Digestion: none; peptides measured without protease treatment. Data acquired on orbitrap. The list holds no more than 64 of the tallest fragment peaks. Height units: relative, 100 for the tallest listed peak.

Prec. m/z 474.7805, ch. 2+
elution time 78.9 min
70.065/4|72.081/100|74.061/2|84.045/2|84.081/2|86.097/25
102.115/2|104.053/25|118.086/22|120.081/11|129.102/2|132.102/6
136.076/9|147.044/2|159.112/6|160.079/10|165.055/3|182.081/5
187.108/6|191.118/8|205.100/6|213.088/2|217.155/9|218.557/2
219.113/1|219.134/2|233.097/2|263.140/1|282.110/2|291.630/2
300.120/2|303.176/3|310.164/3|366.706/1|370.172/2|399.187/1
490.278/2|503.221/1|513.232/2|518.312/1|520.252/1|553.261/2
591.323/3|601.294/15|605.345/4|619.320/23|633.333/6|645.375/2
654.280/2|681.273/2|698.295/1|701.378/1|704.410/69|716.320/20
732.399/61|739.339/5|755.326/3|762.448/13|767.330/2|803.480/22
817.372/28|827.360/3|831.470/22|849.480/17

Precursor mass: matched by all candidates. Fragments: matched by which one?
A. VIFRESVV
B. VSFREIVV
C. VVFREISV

Answer B: VSFREIVV. Match counts for b and y ions: 7 for A, 11 for B and 3 for C.

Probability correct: 0.98
Fragment ions: 72.08 [imm(V)], 704.41 [a6], 732.40 [b6], 86.10 [imm(L/I)], 619.32 [b5], 831.47 [b7], 118.09 [y1], 803.48 [a7], 849.48 [y7], 762.45 [y6], 120.08 [imm(F)], 217.16 [y2], 159.11 [a2], 187.11 [b2], 591.32 [a5], 310.16 [b5^2], 84.05 [imm(E-H2O)], 490.28 [b4], 366.71 [b6^2], 520.25 [int SFRE]